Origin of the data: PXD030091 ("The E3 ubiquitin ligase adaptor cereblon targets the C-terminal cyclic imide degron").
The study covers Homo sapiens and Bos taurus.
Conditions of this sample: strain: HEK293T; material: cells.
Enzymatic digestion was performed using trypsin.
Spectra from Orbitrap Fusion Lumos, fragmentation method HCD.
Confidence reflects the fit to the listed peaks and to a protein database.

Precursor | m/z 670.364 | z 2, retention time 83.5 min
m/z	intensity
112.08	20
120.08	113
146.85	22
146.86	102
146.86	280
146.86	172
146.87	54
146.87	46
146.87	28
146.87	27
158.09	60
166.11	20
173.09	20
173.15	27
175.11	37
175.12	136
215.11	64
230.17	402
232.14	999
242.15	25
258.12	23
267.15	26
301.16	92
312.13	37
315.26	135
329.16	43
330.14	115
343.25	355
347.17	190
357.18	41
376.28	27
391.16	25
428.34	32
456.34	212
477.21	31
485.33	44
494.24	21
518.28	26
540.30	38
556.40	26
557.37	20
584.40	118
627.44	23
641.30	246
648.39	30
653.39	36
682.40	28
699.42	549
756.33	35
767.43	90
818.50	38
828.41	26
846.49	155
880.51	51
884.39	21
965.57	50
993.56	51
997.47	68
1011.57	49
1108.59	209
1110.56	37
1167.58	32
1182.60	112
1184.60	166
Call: (tmt)-LLQDFFDGR [very strong]
Mods: a TMT 6/10/11-plex tag on the N-terminus
Theoretical neutral mass: 1338.7135 Da
Share of listed intensity explained: 71%
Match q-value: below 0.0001
Residues whose order the peaks leave open: none
Peak assignments: {"232.14": "y2", "699.42": "b4", "230.17": "cleaved tag", "343.25": "b1", "641.30": "y5", "456.34": "b2", "1108.59": "b7", "347.17": "y3", "846.49": "b5", "175.12": "y1", "315.26": "a1", "584.40": "b3", "330.14": "y3-NH3", "120.08": "F immonium", "997.47": "y8", "215.11": "y2-NH3", "158.09": "y1-NH3", "993.56": "b6", "965.57": "a6", "329.16": "y3-H2O", "357.18": "internal-LQD", "818.50": "a5", "756.33": "y6", "428.34": "a2", "477.21": "y4-NH3", "682.40": "b4-NH3", "556.40": "a3", "391.16": "internal-QDF", "242.15": "internal-LQ", "884.39": "y7", "494.24": "y4"}